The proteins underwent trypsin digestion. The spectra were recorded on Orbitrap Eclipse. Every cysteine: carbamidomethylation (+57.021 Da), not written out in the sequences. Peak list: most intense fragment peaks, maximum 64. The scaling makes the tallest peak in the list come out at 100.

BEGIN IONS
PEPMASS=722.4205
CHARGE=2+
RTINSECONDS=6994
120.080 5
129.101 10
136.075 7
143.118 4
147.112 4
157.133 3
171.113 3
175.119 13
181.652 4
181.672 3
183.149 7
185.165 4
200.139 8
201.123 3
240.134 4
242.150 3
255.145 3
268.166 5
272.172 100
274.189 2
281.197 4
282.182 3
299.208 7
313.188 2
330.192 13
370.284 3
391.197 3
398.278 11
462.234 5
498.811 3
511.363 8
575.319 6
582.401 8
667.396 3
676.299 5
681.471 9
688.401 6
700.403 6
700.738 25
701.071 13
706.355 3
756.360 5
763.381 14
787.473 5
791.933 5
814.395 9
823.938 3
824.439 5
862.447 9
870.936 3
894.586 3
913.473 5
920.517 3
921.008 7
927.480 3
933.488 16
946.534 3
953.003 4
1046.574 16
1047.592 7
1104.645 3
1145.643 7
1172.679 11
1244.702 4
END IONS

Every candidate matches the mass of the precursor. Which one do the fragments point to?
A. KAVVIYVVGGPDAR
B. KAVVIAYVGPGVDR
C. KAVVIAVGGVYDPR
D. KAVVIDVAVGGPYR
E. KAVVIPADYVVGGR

C, KAVVIAVGGVYDPR.

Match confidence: 0.99
Assignments: Imm-Y at 136.075; int(AV-CO) at 143.118; int(AV) at 171.113; y1 at 175.119; b2 at 200.139; y2-NH3 at 255.145; y2 at 272.172; b3-H2O at 281.197; b3-NH3 at 282.182; b3 at 299.208; int(VGGV) at 313.188; a4 at 370.284; b4 at 398.278; b5 at 511.363; b6 at 582.401; b7 at 681.471; y6 at 706.355; y7 at 763.381; y8 at 862.447; b10 at 894.586; y9 at 933.488; y10 at 1046.574; y11 at 1145.643; b12 at 1172.679; y12 at 1244.702
Likely also present: LTAAMASQISDGASAVLLASER/3 at m/z 721.38, with y3 at 391.197; y4 at 462.234; y5 at 575.319; y6 at 688.401; y7 at 787.473